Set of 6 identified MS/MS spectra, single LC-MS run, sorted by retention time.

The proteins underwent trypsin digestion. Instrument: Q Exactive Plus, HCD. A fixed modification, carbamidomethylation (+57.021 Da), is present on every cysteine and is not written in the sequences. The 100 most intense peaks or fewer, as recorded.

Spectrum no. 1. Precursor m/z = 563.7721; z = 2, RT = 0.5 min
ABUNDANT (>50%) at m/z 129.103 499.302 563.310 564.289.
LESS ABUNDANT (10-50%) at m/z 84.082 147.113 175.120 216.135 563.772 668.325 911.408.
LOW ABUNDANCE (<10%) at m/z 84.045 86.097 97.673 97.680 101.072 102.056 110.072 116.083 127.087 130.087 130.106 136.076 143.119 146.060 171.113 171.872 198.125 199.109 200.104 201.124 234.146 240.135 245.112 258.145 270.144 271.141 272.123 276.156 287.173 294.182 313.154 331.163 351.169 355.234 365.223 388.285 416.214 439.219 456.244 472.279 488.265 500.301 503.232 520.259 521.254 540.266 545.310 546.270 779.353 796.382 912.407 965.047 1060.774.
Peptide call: SKDQGATYQ[+0.9840]K (confidence 99%)
Fragment annotation: 129.103 = y1-H2O | 911.408 = y8 | 84.082 = K-NH3 immonium | 147.113 = y1 | 216.135 = b2 | 563.772 = parent²⁺ | 668.325 = y6 | 912.407 = y8+i | 130.087 = y1-NH3 | 439.219 = y3 | 276.156 = y2 | 199.109 = b2-NH3 | 198.125 = b2-H2O | 331.163 = b3 | 540.266 = y4 | 136.076 = Y immonium | 520.259 = y9²⁺ | 779.353 = y7-NH3 | 258.145 = y2-H2O | 796.382 = y7 | 130.106 = y1-H2O+i | 313.154 = b3-H2O | 84.045 = Q-NH3 immonium | 101.072 = Q immonium

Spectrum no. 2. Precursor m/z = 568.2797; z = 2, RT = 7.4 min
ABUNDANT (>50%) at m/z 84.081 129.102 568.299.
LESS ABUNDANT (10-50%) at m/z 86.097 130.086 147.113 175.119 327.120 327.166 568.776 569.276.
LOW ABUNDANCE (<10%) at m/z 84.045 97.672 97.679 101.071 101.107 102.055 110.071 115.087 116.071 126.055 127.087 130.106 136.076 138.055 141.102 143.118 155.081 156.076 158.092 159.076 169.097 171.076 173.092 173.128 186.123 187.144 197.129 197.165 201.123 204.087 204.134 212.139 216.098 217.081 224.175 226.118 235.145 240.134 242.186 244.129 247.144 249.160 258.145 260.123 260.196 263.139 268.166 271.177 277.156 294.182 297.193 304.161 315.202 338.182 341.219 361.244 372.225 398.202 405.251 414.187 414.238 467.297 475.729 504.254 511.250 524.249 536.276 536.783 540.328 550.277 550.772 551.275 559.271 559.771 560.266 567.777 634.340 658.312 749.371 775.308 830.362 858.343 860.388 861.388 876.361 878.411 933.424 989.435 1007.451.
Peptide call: KEEN[+0.9840]GTN[+0.9840]TLK (confidence 99%)
Fragment annotation: 129.102 = y1-H2O | 84.081 = K-NH3 immonium | 147.113 = y1 | 86.097 = L/I immonium | 130.086 = y1-NH3 | 634.340 = y6 | 242.186 = y2-H2O | 1007.451 = y9 | 559.271 = parent-H2O²⁺ | 101.107 = a1 | 749.371 = y7 | 559.771 = parent-H2O²⁺+i | 240.134 = b2-H2O | 878.411 = y8 | 361.244 = y3 | 989.435 = b9 | 84.045 = E-H2O immonium | 260.196 = y2 | 102.055 = E immonium | 130.106 = y1-H2O+i | 775.308 = b7 | 861.388 = y8-NH3 | 258.145 = b2 | 858.343 = b8-H2O | 876.361 = b8

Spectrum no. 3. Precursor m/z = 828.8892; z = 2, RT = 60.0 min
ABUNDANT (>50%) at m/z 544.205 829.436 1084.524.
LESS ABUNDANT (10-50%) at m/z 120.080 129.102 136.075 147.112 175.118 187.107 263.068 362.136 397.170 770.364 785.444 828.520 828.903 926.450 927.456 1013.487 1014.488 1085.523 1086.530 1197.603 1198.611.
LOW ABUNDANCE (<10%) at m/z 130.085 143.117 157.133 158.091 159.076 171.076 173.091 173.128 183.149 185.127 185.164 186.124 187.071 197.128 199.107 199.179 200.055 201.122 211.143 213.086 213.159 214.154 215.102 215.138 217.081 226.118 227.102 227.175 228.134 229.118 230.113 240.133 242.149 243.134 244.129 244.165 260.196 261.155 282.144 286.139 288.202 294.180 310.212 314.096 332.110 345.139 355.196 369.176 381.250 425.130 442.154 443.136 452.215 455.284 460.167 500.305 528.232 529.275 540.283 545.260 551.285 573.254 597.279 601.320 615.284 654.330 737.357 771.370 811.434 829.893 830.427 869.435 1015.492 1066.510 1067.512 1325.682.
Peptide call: N[+0.9840]N[+0.9840]TQIASGVTETTYR (confidence 98%)
Fragment annotation: 1084.524 = y10 | 1013.487 = y9 | 1085.523 = y10+i | 175.118 = y1 | 1197.603 = y11 | 1014.488 = y9+i | 926.450 = y8 | 136.075 = Y immonium | 770.364 = y6 | 1198.611 = y11+i | 1086.530 = y10+2i | 927.456 = y8+i | 540.283 = y4 | 442.154 = b4-H2O | 460.167 = b4 | 314.096 = b3-H2O | 443.136 = b4-NH3 | 771.370 = y6+i | 545.260 = a5 | 345.139 = int(N[+0.9840]TQ) | 332.110 = b3 | 654.330 = y12-H2O²⁺ | 573.254 = b5 | 1066.510 = y10-H2O | 226.118 = int(SGV-H2O) | 869.435 = y7 | 1015.492 = y9+2i | 244.129 = int(SGV) | 1067.512 = y10-H2O+i | 1325.682 = y12 | 158.091 = y1-NH3

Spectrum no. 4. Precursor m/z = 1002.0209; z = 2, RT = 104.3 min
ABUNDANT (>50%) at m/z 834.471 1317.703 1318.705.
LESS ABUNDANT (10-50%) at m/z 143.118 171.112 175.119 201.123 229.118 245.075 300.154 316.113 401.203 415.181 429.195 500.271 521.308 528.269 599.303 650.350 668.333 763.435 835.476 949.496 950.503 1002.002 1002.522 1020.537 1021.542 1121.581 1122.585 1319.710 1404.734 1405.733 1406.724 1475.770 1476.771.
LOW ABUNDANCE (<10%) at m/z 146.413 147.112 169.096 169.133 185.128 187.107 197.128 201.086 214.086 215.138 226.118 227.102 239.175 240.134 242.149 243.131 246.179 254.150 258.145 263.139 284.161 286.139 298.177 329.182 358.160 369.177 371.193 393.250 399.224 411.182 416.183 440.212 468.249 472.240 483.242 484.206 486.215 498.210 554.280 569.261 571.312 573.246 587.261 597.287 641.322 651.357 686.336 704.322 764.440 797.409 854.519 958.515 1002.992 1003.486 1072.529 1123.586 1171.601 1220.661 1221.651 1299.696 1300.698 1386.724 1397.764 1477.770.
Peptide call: VAEDIASPVTAN[+0.9840]AIQ[+0.9840]QFVK (confidence 98%)
Fragment annotation: 1317.703 = y12 | 1318.705 = y12+i | 834.471 = y7 | 1404.734 = y13 | 949.496 = y8 | 415.181 = b4 | 1475.770 = y14 | 1121.581 = y10 | 316.113 = int(AED) | 1405.733 = y13+i | 1476.771 = y14+i | 171.112 = b2 | 950.503 = y8+i | 650.350 = y5 | 835.476 = y7+i | 1319.710 = y12+2i | 1020.537 = y9 | 429.195 = int(AEDI) | 300.154 = b3 | 1122.585 = y10+i | 229.118 = int(DI) | 763.435 = y6 | 500.271 = a5 | 521.308 = y4 | 201.123 = int(VT) | 245.075 = int(ED) | 528.269 = b5 | 599.303 = b6 | 1406.724 = y13+2i | 143.118 = a2 | 1021.542 = y9+i | 147.112 = y1 | 686.336 = b7 | 197.128 = int(PV) | 169.133 = int(PV-CO) | 393.250 = y3 | 185.128 = int(IA) | 1477.770 = y14+2i | 201.086 = int(AE) | 358.160 = int(EDI) | 1220.661 = y11 | 651.357 = y5+i | 416.183 = b4+i | 371.193 = int(IQ[+0.9840]Q) | 1300.698 = y12-H2O+i | 246.179 = y2 | 1299.696 = y12-H2O | 1386.724 = y13-H2O | 764.440 = y6+i | 1123.586 = y10+2i | 284.161 = int(SPV) | 298.177 = int(PVT)

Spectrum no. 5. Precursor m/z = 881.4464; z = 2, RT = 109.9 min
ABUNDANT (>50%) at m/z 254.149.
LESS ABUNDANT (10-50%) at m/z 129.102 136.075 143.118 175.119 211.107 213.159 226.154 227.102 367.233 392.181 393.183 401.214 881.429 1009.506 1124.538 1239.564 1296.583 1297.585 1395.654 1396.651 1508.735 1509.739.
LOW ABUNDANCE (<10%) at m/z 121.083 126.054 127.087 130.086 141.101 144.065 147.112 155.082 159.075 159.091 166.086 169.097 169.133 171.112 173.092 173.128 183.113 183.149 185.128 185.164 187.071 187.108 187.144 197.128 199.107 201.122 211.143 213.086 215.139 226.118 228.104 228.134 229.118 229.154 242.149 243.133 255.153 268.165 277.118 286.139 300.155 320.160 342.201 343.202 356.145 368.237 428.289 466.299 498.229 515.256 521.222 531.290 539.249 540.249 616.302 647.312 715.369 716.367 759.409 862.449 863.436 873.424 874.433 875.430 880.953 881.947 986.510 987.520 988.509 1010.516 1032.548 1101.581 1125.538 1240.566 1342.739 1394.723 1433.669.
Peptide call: [+26.0157]-VQIVGDDFFVTNPER (confidence 85%); another sequence or form (confidence 15%)
Fragment annotation: 254.149 = b2 | 1296.583 = y11 | 367.233 = b3 | 1395.654 = y12 | 226.154 = a2 | 1508.735 = y13 | 1297.585 = y11+i | 1396.651 = y12+i | 227.102 = int(PE) | 1009.506 = y8 | 1124.538 = y9 | 175.119 = y1 | 1509.739 = y13+i | 1239.564 = y10 | 213.159 = int(IV) | 401.214 = y3 | 185.164 = int(IV-CO) | 255.153 = b2+i | 616.302 = y5 | 1240.566 = y10+i | 201.122 = int(VT) | 862.449 = y7 | 1125.538 = y9+i | 1010.516 = y8+i | 715.369 = y6 | 199.107 = int(PE-CO) | 368.237 = b3+i | 466.299 = b4 | 173.128 = int(VT-CO) | 183.113 = int(VT-H2O) | 515.256 = y4 | 228.104 = int(PE)+i | 242.149 = int(QI) | 498.229 = y4-NH3 | 716.367 = y6+i

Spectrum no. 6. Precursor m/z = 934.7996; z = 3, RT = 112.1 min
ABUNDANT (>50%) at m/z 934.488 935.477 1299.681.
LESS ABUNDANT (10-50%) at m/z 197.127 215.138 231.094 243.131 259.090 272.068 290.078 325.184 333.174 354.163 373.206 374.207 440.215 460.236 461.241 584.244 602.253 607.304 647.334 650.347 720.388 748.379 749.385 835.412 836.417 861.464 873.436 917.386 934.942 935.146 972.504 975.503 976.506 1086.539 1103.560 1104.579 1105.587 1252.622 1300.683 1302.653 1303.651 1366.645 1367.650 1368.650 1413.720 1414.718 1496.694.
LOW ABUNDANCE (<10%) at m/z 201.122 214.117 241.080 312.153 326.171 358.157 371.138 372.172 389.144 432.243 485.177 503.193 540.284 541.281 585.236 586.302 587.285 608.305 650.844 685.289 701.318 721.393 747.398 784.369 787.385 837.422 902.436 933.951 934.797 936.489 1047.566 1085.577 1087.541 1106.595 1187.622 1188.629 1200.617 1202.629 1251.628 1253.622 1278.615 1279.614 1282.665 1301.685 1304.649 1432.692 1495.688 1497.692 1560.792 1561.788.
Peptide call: ECVNVTVDPVQFNPVQNLTGSAVGQ[+0.9840]K with an M+1 precursor (confidence 90%)
Fragment annotation: 1299.681 = y13 | 748.379 = y8 | 1300.683 = y13+i | 975.503 = y10 | 325.184 = int(PVQ) | 1103.560 = y11 | 333.174 = y3 | 647.334 = y7 | 584.244 = b5-H2O | 1086.539 = y11-NH3 | 602.253 = b5 | 1413.720 = y14 | 650.347 = y13²⁺ | 861.464 = y9 | 290.078 = b2 | 1414.718 = y14+i | 272.068 = b2-H2O | 917.386 = b8 | 749.385 = y8+i | 976.506 = y10+i | 1301.685 = y13+2i | 1560.792 = y15 | 685.289 = b6-H2O | 1561.788 = y15+i | 784.369 = b7-H2O | 371.138 = b3-H2O | 503.193 = b4 | 485.177 = b4-H2O | 1087.541 = y11-NH3+i | 432.243 = y4 | 650.844 = y13²⁺+i | 389.144 = b3 | 1282.665 = y13-NH3 | 585.236 = b5-NH3 | 1202.629 = y12 | 312.153 = int(VDP)